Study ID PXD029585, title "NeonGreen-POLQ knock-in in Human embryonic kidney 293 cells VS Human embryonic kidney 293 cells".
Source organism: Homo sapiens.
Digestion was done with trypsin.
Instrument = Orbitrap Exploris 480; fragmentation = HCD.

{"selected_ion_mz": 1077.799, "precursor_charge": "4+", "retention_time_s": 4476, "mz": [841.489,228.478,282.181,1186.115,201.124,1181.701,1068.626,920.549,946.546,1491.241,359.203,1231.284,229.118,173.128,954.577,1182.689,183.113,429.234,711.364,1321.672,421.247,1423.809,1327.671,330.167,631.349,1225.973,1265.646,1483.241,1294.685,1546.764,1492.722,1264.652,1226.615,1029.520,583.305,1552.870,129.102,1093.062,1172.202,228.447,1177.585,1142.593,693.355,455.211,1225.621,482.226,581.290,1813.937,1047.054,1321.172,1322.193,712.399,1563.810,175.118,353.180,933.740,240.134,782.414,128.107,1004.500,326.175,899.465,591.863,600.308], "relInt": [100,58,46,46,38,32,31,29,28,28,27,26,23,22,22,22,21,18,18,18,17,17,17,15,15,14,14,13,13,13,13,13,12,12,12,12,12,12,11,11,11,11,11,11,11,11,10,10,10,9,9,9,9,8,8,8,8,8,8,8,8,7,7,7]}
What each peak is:
mz,ion
175.118,y1 +R
359.203,y3 +PS
631.349,y6 +GSK
841.489,y8 +PI
421.247,y8++
954.577,y9 +L
1068.626,y10 +N
1181.701,y11 +I
1423.809,y13 +EI
1552.870,y14 +E
1093.062,y19++
1142.593,y20++ +V
1186.115,y21++ +S
1321.172,y24++ +NGV
1491.241,y27++ +PNE
1231.284,y33+++
201.124,b2 +VT
429.234,b4 +VE
600.308,b11++
1327.671,b12 +Q
1177.585,y21-NH3++
1546.764,y28-NH3++
183.113,b2-H2O
282.181,b3-H2O
173.128,a2
229.118,int VE
330.167,int TVE
455.211,int PDLE
583.305,int PDLEK
711.364,int PDLEKQ
1321.672,y24++ isotope
Top hit: VTVESTPDLEKQPNENGVSVQNENFEEIINLPIGSKPSR
Confidence: 0.90
Runners-up: nothing close
Elemental formula: C185H299N51O67
Monoisotopic mass: 4307.1557 Da
Share of listed intensity explained: 62%
Source protein: Ensconsin (MAP7, Q14244)
Residues: 668-706
Organism: Homo sapiens
Measured neutral mass: 4307.167 Da